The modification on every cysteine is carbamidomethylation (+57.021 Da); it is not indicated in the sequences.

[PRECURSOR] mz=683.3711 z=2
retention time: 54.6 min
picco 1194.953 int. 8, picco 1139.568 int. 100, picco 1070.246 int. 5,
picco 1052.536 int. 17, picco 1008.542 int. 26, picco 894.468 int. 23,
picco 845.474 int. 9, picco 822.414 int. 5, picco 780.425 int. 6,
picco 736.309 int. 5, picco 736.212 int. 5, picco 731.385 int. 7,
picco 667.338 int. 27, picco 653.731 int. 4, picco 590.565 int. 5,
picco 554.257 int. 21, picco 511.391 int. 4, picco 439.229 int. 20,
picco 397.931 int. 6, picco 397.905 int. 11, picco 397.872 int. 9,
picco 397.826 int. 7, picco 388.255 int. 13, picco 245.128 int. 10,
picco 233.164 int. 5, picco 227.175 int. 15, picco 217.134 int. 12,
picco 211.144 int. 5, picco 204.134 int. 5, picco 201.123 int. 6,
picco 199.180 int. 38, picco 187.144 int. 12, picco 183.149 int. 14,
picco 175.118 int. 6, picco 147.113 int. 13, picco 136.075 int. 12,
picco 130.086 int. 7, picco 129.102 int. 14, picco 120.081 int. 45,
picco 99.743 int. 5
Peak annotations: Imm-Y 136.08, y1 175.12, a2 199.18, int(LS) 201.12, b2 227.18, y3 439.23, y4 554.26, y5 667.34, y6 780.43, y7 894.47, y9 1052.54, y10 1139.57
Assignment: LLSSANLIDTYR (99%)
Formula: C60H100N16O20
Theoretical neutral mass: 1364.7300 Da
Precursor mass error: -1.7 ppm
Share of listed intensity explained: 51%
Cleavages seen: 8 of 11
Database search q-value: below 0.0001
Organism: Schistosoma mansoni
Precursor neutral mass: 1364.728 Da
Stretches of unproven order: S4-A5, T10-Y11

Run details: Sample source (organism): Schistosoma mansoni. Peptides were produced with trypsin as the protease. Mass spectrometer used: Q Exactive HF.